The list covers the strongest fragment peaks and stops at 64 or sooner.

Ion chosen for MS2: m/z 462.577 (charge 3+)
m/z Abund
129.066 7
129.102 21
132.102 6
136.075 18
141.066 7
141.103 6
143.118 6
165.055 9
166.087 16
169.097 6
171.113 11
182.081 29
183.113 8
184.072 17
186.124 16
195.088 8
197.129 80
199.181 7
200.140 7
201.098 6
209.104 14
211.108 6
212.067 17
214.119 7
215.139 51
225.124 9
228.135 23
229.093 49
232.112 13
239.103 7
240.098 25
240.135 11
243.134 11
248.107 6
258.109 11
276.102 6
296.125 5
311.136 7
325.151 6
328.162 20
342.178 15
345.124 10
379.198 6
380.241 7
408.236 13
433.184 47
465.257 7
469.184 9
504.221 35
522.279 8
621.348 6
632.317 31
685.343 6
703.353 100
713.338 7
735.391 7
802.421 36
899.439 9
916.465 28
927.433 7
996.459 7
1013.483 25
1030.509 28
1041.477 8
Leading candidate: ELINNVAKAHGGY
How sure: 99%
Mods: none
Theoretical neutral mass: 1384.7099 Da
Intensity explained: 63%
Bond coverage: 11 of 12
Precursor neutral mass: 1384.709 Da
Order taken from the database: E1-L2
Identified fragments: 703.353 -> y7+; 215.139 -> a2+; 229.093 -> internal-NN; 433.184 -> y4+; 802.421 -> y8+; 504.221 -> y5+; 632.317 -> y6+; 182.081 -> y1+; 1030.509 -> y10+; 916.465 -> y9+; 1013.483 -> y10-NH3+; 228.135 -> internal-IN; 328.162 -> internal-NNV; 136.075 -> imm(Y); 186.124 -> internal-NV-CO; 342.178 -> internal-INN; 209.104 -> internal-AH; 408.236 -> internal-AKAH; 243.134 -> b2+; 171.113 -> internal-VA; 225.124 -> b2-H2O+; 899.439 -> y9-NH3+; 195.088 -> internal-HG; 200.140 -> internal-AK; 214.119 -> internal-NV; 239.103 -> y2+; 201.098 -> internal-NN-CO; 143.118 -> internal-VA-CO; 296.125 -> y3+

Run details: Taxon: Caenorhabditis elegans. Sample conditions: strain: syp-4::ha(ie29); gfp::cosa-1(meIs8); genotype: HA-tagged SYP-4, GFP-tagged COSA-1; material: meiotic nuclei from germline; time: young adult (48 hours after L1); medium: peptone-enriched nematode growth medium with E. coli OP50; treatment: bait: anti-HA antibody (SYP-4::HA); extract: anti-HA immunoprecipitation, in-gel digestion. The proteins underwent chymotrypsin digestion.